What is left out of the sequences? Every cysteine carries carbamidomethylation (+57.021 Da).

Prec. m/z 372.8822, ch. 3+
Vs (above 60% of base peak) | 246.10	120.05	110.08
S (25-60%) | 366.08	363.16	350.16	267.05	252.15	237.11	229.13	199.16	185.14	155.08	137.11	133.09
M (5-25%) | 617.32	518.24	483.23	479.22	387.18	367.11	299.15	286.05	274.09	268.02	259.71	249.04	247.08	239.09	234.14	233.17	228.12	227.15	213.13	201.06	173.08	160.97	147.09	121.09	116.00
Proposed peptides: {"CLLLVHEPK[Label:13C(6)15N(2)]": "confident, 99%"}
Chemical formula: C44[13C]6H85N11[15N]2O13S; Theoretical neutral mass: 1115.6253 Da; Precursor error: -0.4 ppm; From protein: Kinesin-like protein KIF2C (KIF2C, Q99661); Residues the ladder does not order: C1-L2, H6-E7
Marked peaks:
immonium H	110.08
a1	133.09
y1-H2O	137.11
y1	155.08
y2-H2O	234.14
a2	246.10
y2	252.15
y4++	259.71
b2	274.09
y6++	366.08
b3	387.18
y4	518.24
y5	617.32

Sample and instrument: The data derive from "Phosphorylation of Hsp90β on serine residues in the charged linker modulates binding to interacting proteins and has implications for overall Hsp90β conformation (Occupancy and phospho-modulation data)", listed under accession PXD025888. The material is from Homo sapiens. Recorded on Orbitrap Fusion. MS2 resolution: low (0.5 m/z tolerance).